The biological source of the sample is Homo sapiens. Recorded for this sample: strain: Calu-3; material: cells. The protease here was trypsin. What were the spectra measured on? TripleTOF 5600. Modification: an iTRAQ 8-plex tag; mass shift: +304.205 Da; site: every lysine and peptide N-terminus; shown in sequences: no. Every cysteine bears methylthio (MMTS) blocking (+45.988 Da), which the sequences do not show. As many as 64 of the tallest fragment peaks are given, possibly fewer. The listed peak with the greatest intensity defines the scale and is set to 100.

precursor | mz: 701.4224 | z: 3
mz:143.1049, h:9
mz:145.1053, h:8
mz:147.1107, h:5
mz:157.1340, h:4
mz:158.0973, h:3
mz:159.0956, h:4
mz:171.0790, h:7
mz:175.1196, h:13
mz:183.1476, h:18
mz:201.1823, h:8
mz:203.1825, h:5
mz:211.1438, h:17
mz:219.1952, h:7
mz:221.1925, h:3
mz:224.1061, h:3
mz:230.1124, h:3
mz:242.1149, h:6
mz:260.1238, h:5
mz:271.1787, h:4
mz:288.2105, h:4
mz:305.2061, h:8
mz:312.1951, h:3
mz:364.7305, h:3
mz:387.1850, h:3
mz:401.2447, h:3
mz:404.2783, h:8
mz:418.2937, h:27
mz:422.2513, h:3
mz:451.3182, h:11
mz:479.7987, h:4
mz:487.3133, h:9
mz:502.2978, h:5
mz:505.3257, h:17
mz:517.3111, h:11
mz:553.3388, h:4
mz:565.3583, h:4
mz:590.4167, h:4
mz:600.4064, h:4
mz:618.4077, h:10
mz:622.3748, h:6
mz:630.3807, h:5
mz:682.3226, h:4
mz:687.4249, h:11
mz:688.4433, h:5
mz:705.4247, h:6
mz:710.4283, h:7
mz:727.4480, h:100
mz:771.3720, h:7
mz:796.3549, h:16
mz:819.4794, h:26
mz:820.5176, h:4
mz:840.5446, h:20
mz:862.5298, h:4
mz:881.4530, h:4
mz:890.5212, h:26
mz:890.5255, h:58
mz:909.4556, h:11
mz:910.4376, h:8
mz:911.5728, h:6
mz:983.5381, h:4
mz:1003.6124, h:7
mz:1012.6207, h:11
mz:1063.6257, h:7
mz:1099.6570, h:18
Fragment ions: y6+ at 727.4480, b6+ at 890.5255, b1+ at 418.2937, b5+ at 819.4794, y7+ at 840.5446, y10+ at 1099.6570, int(LP) at 211.1438, b2+ at 505.3257, y1+ at 175.1196, y9+ at 1012.6207, y4+ at 517.3111, b4-H2O+ at 687.4249, b3+ at 618.4077, b2-H2O+ at 487.3133, b7+ at 1003.6124, y6-NH3+ at 710.4283, int(STA-H2O) at 242.1149, y8+ at 911.5728, int(STA) at 260.1238, a3+ at 590.4167, a6+ at 862.5298, y2-NH3+ at 271.1787, b3-H2O+ at 600.4064, int(PLTQL) at 553.3388, int(TQ) at 230.1124, int(PLT) at 312.1951
Rank 1: LSLSNAISTALPLTQLR
Confidence: 99%
Alternatives: -
Modifications: only the fixed ones
Elemental formula: C86[13C]7H164N25[15N]O28
Explained intensity: 62%
Bonds covered: 12 of 16
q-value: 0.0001
From protein: Cytoplasmic dynein 1 heavy chain 1 (DYNC1H1, Q14204)
Residues: 4575-4591
Taxon: Homo sapiens
Measured neutral mass: 2101.245 Da
Stretches of unproven order: S4-N5, P12-L13, T14-L16